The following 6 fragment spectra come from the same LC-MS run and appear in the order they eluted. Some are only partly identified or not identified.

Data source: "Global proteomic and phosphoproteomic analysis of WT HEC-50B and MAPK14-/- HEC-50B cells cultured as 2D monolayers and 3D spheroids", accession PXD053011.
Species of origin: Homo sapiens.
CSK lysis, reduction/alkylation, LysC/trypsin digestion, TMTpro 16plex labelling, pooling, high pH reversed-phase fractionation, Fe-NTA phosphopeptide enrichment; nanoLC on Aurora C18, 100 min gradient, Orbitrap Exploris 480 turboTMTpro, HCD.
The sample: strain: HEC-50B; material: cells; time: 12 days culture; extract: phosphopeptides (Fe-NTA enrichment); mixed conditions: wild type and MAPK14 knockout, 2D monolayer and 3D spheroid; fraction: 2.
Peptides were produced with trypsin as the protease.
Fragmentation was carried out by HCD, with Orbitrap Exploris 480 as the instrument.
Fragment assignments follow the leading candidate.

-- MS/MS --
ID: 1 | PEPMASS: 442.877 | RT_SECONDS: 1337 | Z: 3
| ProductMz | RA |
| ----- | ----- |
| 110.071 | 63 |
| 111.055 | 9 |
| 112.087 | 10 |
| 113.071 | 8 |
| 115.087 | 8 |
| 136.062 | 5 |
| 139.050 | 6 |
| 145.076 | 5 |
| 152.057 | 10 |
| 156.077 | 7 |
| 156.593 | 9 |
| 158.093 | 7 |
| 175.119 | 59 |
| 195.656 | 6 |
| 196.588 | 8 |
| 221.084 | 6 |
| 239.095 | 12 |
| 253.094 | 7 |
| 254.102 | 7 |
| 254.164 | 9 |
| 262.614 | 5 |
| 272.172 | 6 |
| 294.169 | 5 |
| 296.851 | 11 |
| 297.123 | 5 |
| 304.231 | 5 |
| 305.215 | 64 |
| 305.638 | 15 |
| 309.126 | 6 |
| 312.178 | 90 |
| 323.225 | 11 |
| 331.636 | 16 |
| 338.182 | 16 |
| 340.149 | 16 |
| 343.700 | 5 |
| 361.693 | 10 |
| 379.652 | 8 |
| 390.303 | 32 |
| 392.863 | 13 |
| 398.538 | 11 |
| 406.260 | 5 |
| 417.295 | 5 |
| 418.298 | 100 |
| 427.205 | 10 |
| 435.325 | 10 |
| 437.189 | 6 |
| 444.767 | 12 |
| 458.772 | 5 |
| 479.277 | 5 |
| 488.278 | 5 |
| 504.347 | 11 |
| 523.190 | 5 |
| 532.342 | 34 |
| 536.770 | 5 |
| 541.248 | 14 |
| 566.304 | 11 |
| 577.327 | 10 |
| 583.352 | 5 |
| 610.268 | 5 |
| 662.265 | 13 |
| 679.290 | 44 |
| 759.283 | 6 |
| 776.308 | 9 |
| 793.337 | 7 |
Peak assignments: 175.119: y1 +R | 312.178: y2 +H | 156.593: y2^2+ | 427.205: y3 +D | 541.248: y4 +N | 418.298: b1 +(+304.21)-L | 532.342: b2 +N | 158.093: y1-NH3 | 294.169: y2-H2O | 262.614: y4-NH3^2+ | 610.268: y5-H3PO4 | 305.638: y5-H3PO4^2+ | 390.303: a1 | 504.347: a2 | 253.094: internal-DH | 110.071: imm. H | 112.087: imm. R-NH3 | 305.215: whole tag
Best candidate: (+304.21)-LNSS(+79.97)NDHR (confidence 98%)

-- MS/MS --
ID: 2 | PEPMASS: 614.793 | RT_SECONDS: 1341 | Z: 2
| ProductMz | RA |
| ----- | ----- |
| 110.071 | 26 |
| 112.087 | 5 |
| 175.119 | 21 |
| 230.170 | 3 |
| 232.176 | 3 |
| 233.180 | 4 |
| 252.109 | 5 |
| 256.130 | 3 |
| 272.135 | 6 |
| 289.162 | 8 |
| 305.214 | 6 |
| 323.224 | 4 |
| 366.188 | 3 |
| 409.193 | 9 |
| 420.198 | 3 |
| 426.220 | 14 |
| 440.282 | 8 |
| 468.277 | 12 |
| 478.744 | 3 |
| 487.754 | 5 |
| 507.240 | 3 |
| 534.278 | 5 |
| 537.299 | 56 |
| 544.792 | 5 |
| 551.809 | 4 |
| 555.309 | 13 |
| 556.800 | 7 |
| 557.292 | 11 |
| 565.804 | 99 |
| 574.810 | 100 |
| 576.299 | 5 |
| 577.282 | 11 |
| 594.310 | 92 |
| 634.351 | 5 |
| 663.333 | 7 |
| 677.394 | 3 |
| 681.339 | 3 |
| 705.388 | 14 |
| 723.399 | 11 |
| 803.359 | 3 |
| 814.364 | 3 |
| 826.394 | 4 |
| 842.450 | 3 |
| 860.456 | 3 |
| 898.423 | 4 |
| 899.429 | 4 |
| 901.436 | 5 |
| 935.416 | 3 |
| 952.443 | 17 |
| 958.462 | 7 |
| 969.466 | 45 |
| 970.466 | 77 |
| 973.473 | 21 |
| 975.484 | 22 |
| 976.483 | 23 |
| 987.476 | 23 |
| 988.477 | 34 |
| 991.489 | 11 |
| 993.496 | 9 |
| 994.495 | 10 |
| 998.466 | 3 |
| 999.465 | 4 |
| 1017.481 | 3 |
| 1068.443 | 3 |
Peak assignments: 175.119: y1 +R | 289.162: y2 +N | 426.220: y3 +H | 594.310: y5 +PA | 468.277: b1 +(+304.21)-Y | 803.359: b4 +S(+79.97)PA | 272.135: y2-NH3 | 409.193: y3-NH3 | 577.282: y5-NH3 | 663.333: y6-H3PO4 | 537.299: b2-H3PO4 | 634.351: b3-H3PO4 | 705.388: b4-H3PO4 | 842.450: b5-H3PO4 | 478.744: b6-H3PO4^2+ | 440.282: a1 | 565.804: p-H3PO4^2+ | 252.109: internal-HN | 420.198: internal-PAHN | 110.071: imm. H | 112.087: imm. R-NH3 | 305.214: whole tag
Best candidate: (+304.21)-YS(+79.97)PAHNR (confidence 99%)

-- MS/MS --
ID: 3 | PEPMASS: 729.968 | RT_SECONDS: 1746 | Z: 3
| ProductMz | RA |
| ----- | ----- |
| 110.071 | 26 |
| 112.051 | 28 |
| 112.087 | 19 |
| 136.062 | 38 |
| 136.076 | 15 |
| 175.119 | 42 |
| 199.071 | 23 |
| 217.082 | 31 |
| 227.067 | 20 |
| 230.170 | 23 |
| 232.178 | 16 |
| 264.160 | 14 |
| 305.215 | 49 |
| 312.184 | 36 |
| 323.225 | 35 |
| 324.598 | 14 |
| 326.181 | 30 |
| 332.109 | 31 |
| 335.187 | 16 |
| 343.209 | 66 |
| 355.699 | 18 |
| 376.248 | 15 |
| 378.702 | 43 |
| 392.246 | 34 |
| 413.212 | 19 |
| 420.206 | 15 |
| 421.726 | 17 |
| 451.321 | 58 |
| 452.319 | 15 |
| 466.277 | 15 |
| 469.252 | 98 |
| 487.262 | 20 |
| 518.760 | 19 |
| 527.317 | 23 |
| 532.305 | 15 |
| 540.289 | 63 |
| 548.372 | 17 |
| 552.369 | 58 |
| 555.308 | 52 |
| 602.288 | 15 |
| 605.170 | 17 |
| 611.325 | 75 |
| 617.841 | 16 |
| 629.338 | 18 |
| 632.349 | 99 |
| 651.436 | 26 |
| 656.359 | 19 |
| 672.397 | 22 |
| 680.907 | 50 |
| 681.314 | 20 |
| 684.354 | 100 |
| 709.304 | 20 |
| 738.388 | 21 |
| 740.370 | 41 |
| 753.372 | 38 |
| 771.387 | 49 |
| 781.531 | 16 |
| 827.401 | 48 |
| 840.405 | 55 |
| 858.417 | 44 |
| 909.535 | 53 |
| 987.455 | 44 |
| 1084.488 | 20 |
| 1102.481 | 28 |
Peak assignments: 175.119: y1 +R | 343.209: y3 +PA | 709.304: y7 | 392.246: b1 +(+304.21)-S | 555.308: b2 +Y | 684.354: b3 +E | 771.387: b4 +S | 858.417: b5 +S | 987.455: b6 +E | 1102.481: b7 +D | 326.181: y3-NH3 | 469.252: y5-H3PO4 | 540.289: y6-H3PO4 | 611.325: y7-H3PO4 | 740.370: y8-H3PO4 | 827.401: y9-H3PO4 | 753.372: b4-H2O | 840.405: b5-H2O | 527.317: a2 | 656.359: a3 | 199.071: internal-ES-H2O | 217.082: internal-ES | 332.109: internal-SED | 112.087: imm. R-NH3 | 136.076: imm. Y | 305.215: whole tag
Best candidate: (+304.21)-SYESSEDC(+57.02)SEAAGS(+79.97)PAR isolated at M+1 (confidence 99%)

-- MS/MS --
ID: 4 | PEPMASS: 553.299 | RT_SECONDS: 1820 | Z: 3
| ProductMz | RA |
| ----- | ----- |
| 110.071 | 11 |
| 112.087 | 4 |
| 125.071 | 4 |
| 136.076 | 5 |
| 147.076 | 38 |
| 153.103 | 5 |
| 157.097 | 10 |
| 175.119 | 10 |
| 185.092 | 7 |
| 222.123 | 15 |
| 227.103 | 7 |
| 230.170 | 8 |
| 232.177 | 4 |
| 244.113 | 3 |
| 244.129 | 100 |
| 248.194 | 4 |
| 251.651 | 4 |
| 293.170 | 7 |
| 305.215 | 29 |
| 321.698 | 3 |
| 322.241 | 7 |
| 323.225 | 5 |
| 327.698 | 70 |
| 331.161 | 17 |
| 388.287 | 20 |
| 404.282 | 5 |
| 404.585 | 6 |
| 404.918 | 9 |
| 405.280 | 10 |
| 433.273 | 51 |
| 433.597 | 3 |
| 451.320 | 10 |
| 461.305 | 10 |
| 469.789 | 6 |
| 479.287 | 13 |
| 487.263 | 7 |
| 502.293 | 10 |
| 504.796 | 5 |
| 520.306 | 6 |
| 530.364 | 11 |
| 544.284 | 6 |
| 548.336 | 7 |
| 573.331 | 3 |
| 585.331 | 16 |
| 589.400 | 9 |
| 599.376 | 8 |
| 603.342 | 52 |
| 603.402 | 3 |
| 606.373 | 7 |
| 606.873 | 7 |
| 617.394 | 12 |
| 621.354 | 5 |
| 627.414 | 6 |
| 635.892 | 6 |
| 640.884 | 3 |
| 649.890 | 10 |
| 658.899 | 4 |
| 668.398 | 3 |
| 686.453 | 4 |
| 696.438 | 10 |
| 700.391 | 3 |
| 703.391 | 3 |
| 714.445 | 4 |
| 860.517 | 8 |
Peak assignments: 147.076: y1 +Q | 244.129: y2 +P | 331.161: y3 +S | 860.517: y5 +PK(+304.21) | 479.287: y6^2+ +P | 433.273: b1 +(+304.21)-Q | 520.306: b2 +S | 227.103: y2-NH3 | 502.293: b2-H2O | 603.342: b3-H3PO4 | 700.391: b4-H3PO4 | 658.899: b7-H3PO4^2+ | 405.280: a1 | 157.097: internal-SP-CO | 185.092: internal-SP | 530.364: internal-PK(+304.21) | 617.394: internal-PK(+304.21)S | 627.414: internal-PPK(+304.21) | 714.445: internal-PPK(+304.21)S | 305.215: whole tag
Best candidate: (+304.21)-QST(+79.97)PPK(+304.21)SPQ (confidence 95%)

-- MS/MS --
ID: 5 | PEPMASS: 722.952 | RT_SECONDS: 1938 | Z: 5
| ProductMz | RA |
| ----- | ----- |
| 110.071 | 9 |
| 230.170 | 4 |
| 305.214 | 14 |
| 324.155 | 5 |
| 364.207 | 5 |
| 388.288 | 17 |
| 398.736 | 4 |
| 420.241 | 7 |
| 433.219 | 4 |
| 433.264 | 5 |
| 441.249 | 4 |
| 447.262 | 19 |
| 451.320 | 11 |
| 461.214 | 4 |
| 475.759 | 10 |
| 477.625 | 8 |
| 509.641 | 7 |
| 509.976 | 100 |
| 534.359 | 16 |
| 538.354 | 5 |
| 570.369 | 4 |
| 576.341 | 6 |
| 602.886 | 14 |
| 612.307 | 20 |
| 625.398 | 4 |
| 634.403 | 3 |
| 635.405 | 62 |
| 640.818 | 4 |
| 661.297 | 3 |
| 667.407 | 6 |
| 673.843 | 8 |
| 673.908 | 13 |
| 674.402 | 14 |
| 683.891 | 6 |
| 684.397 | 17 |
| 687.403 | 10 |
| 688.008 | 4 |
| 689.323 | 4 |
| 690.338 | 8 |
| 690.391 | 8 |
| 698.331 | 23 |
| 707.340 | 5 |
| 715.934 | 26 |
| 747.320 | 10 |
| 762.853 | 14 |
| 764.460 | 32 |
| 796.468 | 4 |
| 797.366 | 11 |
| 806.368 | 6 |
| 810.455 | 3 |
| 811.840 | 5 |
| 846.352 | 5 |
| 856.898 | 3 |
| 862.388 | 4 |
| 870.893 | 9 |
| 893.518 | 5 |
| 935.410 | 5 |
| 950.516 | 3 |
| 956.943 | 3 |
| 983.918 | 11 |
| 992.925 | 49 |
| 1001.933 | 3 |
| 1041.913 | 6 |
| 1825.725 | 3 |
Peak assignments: 451.320: y1 +K(+304.21) | 538.354: y2 +S | 635.405: y3 +P | 534.359: y4^2+ +K(+304.21) | 602.886: y5^2+ +H | 667.407: y6^2+ +E | 715.934: y7^2+ +P | 477.625: y7^3+ | 764.460: y8^2+ +P | 509.976: y8^3+ | 420.241: b1 +(+304.21)-D | 576.341: b2 +R | 810.455: b4 +PH | 441.249: b5^2+ +A | 661.297: b9^2+ | 747.320: b11^2+ +GD | 811.840: b12^2+ +E | 1041.913: b16^2+ | 950.516: b6-H3PO4 | 475.759: b6-H3PO4^2+ | 612.307: b9-H3PO4^2+ | 640.818: b10-H3PO4^2+ | 698.331: b11-H3PO4^2+ | 762.853: b12-H3PO4^2+ | 806.368: b13-H3PO4^2+ | 846.352: b13-H2O^2+ | 870.893: b14-H3PO4^2+ | 935.410: b15-H3PO4^2+ | 992.925: b16-H3PO4^2+ | 324.155: internal-PPE | 461.214: internal-PPEH | 570.369: internal-HK(+304.21) | 796.468: internal-PEHK(+304.21) | 893.518: internal-PPEHK(+304.21) | 110.071: imm. H | 305.214: whole tag
Best candidate: (+304.21)-DRPHAS(+79.97)GTDGDESEEDPPEHK(+304.21)PSK(+304.21) isolated at M+1 (confidence 98%)

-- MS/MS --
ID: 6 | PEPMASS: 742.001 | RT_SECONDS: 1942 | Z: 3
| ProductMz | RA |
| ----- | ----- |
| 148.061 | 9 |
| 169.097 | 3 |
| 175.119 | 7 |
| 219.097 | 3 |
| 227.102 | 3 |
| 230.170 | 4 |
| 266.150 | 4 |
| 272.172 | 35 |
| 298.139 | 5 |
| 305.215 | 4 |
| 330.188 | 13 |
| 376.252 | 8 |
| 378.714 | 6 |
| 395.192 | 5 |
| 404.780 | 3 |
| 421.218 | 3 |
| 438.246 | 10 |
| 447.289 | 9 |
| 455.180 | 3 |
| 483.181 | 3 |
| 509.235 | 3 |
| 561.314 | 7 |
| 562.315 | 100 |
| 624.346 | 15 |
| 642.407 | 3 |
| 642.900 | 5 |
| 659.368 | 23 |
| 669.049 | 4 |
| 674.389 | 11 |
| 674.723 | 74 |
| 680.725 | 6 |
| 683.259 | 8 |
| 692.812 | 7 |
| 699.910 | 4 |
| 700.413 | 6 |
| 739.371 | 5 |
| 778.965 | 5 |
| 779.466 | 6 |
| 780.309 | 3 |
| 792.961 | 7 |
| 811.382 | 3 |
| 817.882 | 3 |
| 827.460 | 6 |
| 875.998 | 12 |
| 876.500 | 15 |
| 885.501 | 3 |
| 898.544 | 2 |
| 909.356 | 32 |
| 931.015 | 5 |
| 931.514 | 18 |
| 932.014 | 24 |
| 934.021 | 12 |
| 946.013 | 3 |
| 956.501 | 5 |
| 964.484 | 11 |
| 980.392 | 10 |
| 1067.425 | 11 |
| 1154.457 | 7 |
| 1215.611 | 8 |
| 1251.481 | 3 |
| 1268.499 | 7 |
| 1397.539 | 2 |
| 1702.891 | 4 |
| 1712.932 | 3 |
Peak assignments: -
Best candidate: no peptide assigned